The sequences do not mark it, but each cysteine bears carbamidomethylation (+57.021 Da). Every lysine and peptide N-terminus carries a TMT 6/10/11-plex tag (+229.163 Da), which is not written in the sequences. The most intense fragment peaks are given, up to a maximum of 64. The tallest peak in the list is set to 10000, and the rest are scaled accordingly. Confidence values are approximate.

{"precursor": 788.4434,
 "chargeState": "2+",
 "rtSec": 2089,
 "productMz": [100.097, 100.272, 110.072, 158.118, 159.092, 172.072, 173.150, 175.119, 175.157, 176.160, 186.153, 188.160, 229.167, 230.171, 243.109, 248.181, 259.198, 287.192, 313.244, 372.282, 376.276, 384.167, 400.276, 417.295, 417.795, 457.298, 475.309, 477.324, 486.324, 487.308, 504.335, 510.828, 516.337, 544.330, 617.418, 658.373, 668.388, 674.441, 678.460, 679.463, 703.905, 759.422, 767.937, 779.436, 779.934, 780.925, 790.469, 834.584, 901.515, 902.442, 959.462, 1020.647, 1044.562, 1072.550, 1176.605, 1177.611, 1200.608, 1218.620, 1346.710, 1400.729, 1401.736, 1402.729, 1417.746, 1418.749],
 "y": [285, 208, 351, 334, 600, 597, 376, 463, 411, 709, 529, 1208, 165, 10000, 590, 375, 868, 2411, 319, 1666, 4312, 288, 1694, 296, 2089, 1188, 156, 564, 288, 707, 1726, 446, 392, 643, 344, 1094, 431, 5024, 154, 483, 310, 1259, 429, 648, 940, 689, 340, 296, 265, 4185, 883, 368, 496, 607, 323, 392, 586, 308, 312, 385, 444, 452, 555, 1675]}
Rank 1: GLGSNEDGLQK - confident, 99%
Explained intensity: 66%
Organism: Mus musculus
Residues whose order the peaks leave open: E6-D7
Ions assigned: 376.28 is y1 +K, 504.34 is y2 +Q, 617.42 is y3 +L, 674.44 is y4 +G, 1176.61 is y9, 287.19 is b1 +G, 400.28 is b2 +L, 457.30 is b3 +G, 544.33 is b4 +S, 658.37 is b5 +N, 902.44 is b7 +ED, 959.46 is b8 +G, 1072.55 is b9 +L, 1200.61 is b10 +Q, 486.32 is y2-H2O, 487.31 is y2-NH3, 259.20 is a1, 372.28 is a2, 516.34 is a4, 779.44 is p-H2O++, 779.93 is p-NH3++, 230.17 is intact tag, 1177.61 is y9 iso1

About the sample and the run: Organism: Mus musculus. Sample conditions: strain: C57BL/6 background; material: tibialis anterior muscle; health: mixed: healthy and Duchenne muscular dystrophy models; time: 16 weeks of age; multiplexed genotypes: wild type, mdx, mdx52 (3 mice each); fraction: IEF fraction 40. Proteins were subjected to digestion with trypsin. For these measurements the instrument was Q Exactive and fragmentation was done by HCD.